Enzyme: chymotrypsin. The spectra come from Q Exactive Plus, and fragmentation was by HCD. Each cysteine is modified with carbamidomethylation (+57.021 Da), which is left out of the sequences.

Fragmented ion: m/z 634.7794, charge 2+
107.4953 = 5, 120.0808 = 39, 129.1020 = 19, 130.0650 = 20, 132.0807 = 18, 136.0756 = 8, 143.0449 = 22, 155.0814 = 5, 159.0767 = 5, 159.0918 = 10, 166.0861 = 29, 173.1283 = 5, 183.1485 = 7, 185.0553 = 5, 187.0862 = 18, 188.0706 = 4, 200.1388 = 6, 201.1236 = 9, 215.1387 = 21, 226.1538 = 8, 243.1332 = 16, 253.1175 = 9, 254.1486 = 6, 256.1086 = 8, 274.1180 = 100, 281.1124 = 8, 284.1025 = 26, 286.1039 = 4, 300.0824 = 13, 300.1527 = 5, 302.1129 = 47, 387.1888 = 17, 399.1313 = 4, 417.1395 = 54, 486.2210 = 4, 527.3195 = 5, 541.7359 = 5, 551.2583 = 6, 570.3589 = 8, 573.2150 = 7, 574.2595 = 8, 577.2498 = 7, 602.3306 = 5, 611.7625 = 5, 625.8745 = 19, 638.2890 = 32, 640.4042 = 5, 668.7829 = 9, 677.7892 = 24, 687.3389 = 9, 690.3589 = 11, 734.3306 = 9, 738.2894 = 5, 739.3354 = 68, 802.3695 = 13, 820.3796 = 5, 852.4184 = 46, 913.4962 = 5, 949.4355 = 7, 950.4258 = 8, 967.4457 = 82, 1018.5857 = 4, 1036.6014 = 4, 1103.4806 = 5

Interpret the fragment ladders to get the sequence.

The precursor m/z of 634.7794 at charge 2+ translates to a neutral mass of 1267.544 Da.

y series, read from the C-terminus, beginning at water plus a proton (19.018):
y1 166.0861: +147.0683 = F
y2 281.1124: +115.0263 = D
y4 551.2583: +270.1459 = a gap consistent with N + R
y5 638.2890: +87.0307 = S
y6 739.3354: +101.0464 = T
y7 852.4184: +113.0830 = L/I
y8 967.4457: +115.0273 = D
Intact peptide (MH+) less the final y ion: 301.11 = a gap consistent with D + W

For the b series, read from the N-terminus and start from a proton (1.007):
b2 302.1129: +301.1056 = a gap consistent with D + W
b3 417.1395: +115.0266 = D
b 1103.4806: +686.3411 = an unassigned stretch
Spacing between the final b ion and MH+ minus water: 147.06 = F

What the steps support is {301.1056}DLTS{270.1459}DF; they leave the rest open. L stands for leucine or isoleucine, which have the same mass.

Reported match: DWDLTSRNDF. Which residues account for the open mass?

301.1056: DW, 301.106 by calculation
270.1459: RN, 270.144 by calculation
The peptide's calculated mass is 1267.547 Da.

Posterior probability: 0.99
Fragment ions:
| m/z | ion |
|---|---|
| 120.0808 | imm. F |
| 159.0918 | imm. W |
| 166.0861 | y1 |
| 215.1387 | LT internal |
| 274.1180 | a2 |
| 281.1124 | y2 |
| 284.1025 | b2-H2O |
| 302.1129 | b2 |
| 399.1313 | b3-H2O |
| 417.1395 | b3 |
| 551.2583 | y4 |
| 638.2890 | y5 |
| 739.3354 | y6 |
| 852.4184 | y7 |
| 949.4355 | y8-H2O |
| 950.4258 | y8-NH3 |
| 967.4457 | y8 |
| 1103.4806 | b9 |